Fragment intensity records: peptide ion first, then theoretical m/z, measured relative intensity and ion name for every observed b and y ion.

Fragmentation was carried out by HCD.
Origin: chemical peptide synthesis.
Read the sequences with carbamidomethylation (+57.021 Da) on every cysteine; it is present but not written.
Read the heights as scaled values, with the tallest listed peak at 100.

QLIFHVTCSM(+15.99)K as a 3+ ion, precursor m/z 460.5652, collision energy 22
147.1128 | 3% = y1
242.1499 | 4% = b2
320.1843 | 2% = b5++
321.6329 | 2% = y5++
371.1671 | 4% = y6++
381.1802 | 3% = y3
439.6966 | 28% = y7++
513.2308 | 100% = y8++
541.2109 | 9% = y4
569.7728 | 70% = y9++
617.2914 | 2% = b10++
626.3149 | 9% = y10++
639.3613 | 2% = b5
642.2585 | 22% = y5
741.3270 | 13% = y6
878.3859 | 2% = y7

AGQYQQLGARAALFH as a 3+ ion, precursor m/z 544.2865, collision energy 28
129.0659 | 16% = b2
156.0768 | 35% = y1
257.1244 | 28% = b3
303.1452 | 9% = y2
357.7059 | 2% = y6++
393.2245 | 3% = y7++
416.2292 | 3% = y3
420.1878 | 9% = b4
421.7352 | 26% = y8++
478.2773 | 19% = y9++
542.3065 | 33% = y10++
548.2463 | 2% = b5
606.3358 | 46% = y11++
687.8675 | 100% = y12++
751.8968 | 7% = y13++
780.4075 | 10% = y14++
842.4631 | 5% = y8
955.5472 | 3% = y9
1083.6058 | 3% = y10

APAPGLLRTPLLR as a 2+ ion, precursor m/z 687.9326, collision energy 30
169.0972 | 43% = b2
175.1190 | 100% = y1
240.1343 | 21% = b3
288.2030 | 2% = y2
337.1870 | 12% = b4
394.2085 | 2% = b5
491.3320 | 2% = y8++
498.3398 | 12% = y4
507.2926 | 5% = b6
544.3348 | 2% = b11++
568.3691 | 58% = y10++
599.3875 | 14% = y5
600.8768 | 2% = b12++
603.8877 | 18% = y11++
652.4141 | 20% = y12++
776.4777 | 9% = b8
877.5254 | 7% = b9
1087.6622 | 6% = b11
1135.7310 | 6% = y10
1200.7463 | 55% = b12

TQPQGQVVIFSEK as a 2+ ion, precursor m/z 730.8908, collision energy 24
230.1135 | 18% = b2
510.2558 | 2% = y4
616.3377 | 100% = y11++
623.3399 | 2% = y5
722.4083 | 1% = y6
821.4767 | 1% = y7
1006.5568 | 4% = y9
1231.6681 | 27% = y11

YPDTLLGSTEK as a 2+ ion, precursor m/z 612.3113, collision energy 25
147.1128 | 4% = y1
261.1234 | 11% = b2
276.1554 | 2% = y2
376.1503 | 6% = b3
377.2031 | 2% = y3
464.2351 | 2% = y4
477.1980 | 4% = b4
521.2566 | 21% = y5
530.7797 | 100% = y10++
590.2820 | 4% = b5
634.3406 | 19% = y6
703.3661 | 4% = b6
747.4247 | 8% = y7
848.4724 | 9% = y8
963.4993 | 23% = y9
1060.5521 | 12% = y10
1077.5099 | 1% = b10

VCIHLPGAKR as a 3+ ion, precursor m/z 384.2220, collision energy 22
175.1190 | 5% = y1
255.6283 | 4% = b4++
260.1064 | 17% = b2
264.6663 | 52% = y5++
303.2139 | 1% = y2
312.1703 | 6% = b5++
321.2083 | 6% = y6++
373.1904 | 3% = b3
389.7378 | 27% = y7++
431.2725 | 8% = y4
446.2798 | 53% = y8++
510.2493 | 27% = b4
526.2951 | 100% = y9++
528.3253 | 61% = y5
623.3334 | 9% = b5
641.4093 | 11% = y6
778.4683 | 3% = y7

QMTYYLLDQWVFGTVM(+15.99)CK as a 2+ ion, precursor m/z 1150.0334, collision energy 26
147.1128 | 1% = y1
260.1064 | 15% = b2
307.1435 | 17% = y2
361.1540 | 14% = b3
454.1789 | 39% = y3
524.2173 | 10% = b4
553.2473 | 23% = y4
654.2949 | 16% = y5
687.2807 | 14% = b5
711.3164 | 64% = y6
800.3647 | 20% = b6
806.8967 | 2% = y13++
858.3848 | 100% = y7
888.4284 | 2% = y14++
913.4488 | 17% = b7
957.4532 | 48% = y8
1020.4839 | 8% = y16++
1028.4757 | 13% = b8
1143.5326 | 42% = y9
1156.5343 | 11% = b9
1271.5912 | 26% = y10
1342.6136 | 10% = b10
1386.6180 | 58% = y11
1441.6820 | 12% = b11
1499.7021 | 37% = y12
1588.7505 | 5% = b12
1612.7863 | 20% = y13
1775.8495 | 7% = y14